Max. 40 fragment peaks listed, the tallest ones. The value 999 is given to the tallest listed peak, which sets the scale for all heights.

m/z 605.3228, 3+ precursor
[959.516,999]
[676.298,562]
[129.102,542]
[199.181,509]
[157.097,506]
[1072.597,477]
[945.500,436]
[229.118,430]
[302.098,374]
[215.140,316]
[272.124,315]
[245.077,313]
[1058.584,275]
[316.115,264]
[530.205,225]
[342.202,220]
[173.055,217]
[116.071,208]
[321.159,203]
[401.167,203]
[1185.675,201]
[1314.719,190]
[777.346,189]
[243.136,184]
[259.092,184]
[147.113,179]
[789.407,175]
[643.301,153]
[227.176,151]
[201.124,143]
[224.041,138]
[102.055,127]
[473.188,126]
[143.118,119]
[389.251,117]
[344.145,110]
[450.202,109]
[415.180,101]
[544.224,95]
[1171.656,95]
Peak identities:
959.52,y8
129.10,a2
157.10,b2
1072.60,y9
302.10,int GDE
272.12,b3
342.20,int VEI
401.17,b4
1185.68,y10
1314.72,y11
147.11,y1
789.41,y6
102.06,imm E
473.19,int DEVE
389.25,y3
344.15,int DEV
Ranking: {"VGDEVEIIGLQEE(me)NKK": "40%", "VGDEVEIIGLQE(me)ENKK": "40%"}
Positional isomers that this scan does not fully resolve.
Protein match: Elongation factor Tu (tuf, P33166)

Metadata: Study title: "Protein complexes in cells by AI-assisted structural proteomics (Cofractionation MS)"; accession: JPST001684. Sample origin: Bacillus subtilis subsp. subtilis str. 168. Sample details: strain: 168. Enzyme used for proteolysis: trypsin. Acquisition was done on Q Exactive.